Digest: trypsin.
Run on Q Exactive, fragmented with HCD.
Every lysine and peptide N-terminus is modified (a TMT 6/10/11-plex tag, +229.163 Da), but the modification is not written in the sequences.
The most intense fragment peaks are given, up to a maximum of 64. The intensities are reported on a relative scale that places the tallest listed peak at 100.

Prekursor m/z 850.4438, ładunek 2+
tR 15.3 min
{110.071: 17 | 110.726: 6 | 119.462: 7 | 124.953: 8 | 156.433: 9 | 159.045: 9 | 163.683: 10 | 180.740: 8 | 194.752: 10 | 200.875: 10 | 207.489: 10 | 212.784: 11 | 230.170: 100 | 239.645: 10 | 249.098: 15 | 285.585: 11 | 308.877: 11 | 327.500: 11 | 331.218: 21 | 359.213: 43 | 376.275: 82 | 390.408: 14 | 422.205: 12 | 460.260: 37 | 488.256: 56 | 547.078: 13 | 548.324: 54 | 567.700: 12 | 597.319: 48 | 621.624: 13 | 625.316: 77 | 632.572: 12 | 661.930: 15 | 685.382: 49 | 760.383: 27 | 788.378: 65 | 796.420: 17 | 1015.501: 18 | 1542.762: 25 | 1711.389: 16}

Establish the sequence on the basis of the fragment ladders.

The precursor appears at m/z 850.4438 with charge 2+; its neutral mass is 1698.873 Da.

y series, read from the C-terminus, starting from water plus a proton (19.018):
y1 376.275: +357.257 = K(+229.16)
y3 548.324: +172.049 = tentatively D + G, order unknown
y4 685.382: +137.058 = H
Delta mass, final y ion to intact peptide (MH+): 1014.50 = unidentified residues

Take a proton (1.007) as the start and read the b series from the N-terminus:
b1 359.213: +358.206 = E with the terminal +229.16
b2 488.256: +129.043 = E
b3 625.316: +137.060 = H
b4 788.378: +163.062 = Y
b6 1015.501: +227.123 = tentatively A + R, or L/I + N, or Q + V, order unknown

Together the steps give EEHY[227.123]H[172.049]K, with each open stretch written as its mass.

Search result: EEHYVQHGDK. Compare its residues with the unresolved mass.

- VQ: calculated 227.127, observed 227.123
- GD: calculated 172.048, observed 172.049
Total: 1698.873 Da calculated, 1698.873 Da from the precursor.

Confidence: very high, 99%
Annotation:
110.071	imm. H
230.170	intact tag
331.218	a1
359.213	b1
376.275	y1
460.260	a2
488.256	b2
548.324	y3
597.319	a3
625.316	b3
685.382	y4
760.383	a4
788.378	b4
796.420	y5-NH3
1015.501	b6